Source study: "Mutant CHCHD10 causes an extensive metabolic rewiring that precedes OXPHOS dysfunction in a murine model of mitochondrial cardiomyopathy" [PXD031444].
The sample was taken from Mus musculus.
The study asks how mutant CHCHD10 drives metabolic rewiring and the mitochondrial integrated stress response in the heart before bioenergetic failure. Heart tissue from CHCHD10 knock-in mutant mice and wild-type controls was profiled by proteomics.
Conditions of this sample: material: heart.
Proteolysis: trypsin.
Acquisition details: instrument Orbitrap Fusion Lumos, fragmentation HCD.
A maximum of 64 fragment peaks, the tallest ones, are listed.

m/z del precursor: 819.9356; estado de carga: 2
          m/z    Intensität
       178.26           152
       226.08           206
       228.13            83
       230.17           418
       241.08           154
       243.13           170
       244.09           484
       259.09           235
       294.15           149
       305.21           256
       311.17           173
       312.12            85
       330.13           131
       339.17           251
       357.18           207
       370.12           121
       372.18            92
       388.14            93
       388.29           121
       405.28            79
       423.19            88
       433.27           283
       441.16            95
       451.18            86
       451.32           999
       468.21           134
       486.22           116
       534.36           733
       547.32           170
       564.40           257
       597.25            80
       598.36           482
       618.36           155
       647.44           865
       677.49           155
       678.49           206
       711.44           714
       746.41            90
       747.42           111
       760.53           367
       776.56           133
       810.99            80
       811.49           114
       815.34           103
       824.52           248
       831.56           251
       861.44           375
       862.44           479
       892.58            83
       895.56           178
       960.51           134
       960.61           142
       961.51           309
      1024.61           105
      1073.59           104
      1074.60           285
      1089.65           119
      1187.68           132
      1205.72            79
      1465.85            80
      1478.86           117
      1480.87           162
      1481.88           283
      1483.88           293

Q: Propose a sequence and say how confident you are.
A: ENLEEEAIIM[+15.9949]K[+304.2071]
Conf.: confident

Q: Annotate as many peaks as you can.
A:
- y1 +K[+304.2071], 451.32
- y2 +M[+15.9949], 598.36
- y3 +I, 711.44
- y4 +I, 824.52
- y5 +A, 895.56
- y6 +E, 1024.61
- b2 +EN, 244.09
- b3 +L, 357.18
- b4 +E, 486.22
- b7 +EEA, 815.34
- y2-CH4SO, 534.36
- y3-CH4SO, 647.44
- y4-CH4SO, 760.53
- y5-CH4SO, 831.56
- y6-CH4SO, 960.61
- y7-CH4SO, 1089.65
- y10-H2O++, 746.41
- b2-H2O, 226.08
- b3-H2O, 339.17
- b4-H2O, 468.21
- b5-H2O, 597.25
- int. EEA-H2O, 312.12
- int. EEA, 330.13
- int. EEE-H2O, 370.12
- int. LEE, 372.18
- int. EEE, 388.14
- cleaved tag, 305.21